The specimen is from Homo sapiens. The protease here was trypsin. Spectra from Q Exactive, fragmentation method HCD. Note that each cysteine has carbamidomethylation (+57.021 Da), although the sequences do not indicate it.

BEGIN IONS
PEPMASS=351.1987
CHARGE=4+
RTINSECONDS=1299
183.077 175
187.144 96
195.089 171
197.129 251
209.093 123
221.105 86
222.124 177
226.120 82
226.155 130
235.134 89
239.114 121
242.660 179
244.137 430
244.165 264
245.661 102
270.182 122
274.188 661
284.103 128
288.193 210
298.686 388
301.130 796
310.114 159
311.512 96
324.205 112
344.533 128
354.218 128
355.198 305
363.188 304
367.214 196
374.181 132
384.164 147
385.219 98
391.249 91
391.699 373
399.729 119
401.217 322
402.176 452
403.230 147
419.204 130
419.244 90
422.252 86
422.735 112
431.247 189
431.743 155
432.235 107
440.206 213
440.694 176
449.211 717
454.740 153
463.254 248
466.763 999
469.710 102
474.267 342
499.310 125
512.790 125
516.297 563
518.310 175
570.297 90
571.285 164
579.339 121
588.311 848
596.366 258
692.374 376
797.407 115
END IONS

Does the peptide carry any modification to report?
No reportable modification.

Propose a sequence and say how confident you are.
EAGLVAQHPPARR [0.99]

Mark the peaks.
499.310 (y4) | 596.366 (y5) | 298.686 (y5^2) | 367.214 (y6^2) | 431.247 (y7^2) | 466.763 (y8^2) | 311.512 (y8^3) | 516.297 (y9^2) | 344.533 (y9^3) | 579.339 (y5-NH3) | 422.735 (y7-NH3^2) | 183.077 (b2-H2O) | 270.182 (int(GLV)) | 422.252 (int(PPAR))

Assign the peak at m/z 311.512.
The peak at m/z 311.512 is the ion y8^3, which here means the last 8 residues (AQHPPARR), charge 3+.

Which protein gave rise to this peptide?
Protein cholesin (CHLSN, Q9BRJ6), residues 84 to 96.

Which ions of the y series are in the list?
y4, y5, y6, y7, y8 and y9.